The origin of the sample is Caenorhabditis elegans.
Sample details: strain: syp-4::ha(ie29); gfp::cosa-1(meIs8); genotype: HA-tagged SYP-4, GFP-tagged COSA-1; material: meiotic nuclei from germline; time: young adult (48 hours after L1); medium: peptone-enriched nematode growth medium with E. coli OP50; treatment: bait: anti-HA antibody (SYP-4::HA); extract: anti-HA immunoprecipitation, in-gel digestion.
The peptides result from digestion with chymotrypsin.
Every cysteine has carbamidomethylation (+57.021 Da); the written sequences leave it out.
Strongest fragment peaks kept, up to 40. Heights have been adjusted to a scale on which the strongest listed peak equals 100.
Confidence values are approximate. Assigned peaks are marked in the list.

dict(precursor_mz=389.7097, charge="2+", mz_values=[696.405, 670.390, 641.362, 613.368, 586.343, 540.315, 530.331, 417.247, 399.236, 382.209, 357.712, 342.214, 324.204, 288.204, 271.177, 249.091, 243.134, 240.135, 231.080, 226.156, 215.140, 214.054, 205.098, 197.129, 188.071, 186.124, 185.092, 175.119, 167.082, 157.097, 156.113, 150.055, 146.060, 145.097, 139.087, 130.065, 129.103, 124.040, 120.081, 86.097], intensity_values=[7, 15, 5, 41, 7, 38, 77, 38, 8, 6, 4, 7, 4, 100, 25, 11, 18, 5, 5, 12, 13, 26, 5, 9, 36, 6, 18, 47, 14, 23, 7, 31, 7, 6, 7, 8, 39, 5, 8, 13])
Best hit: no confident match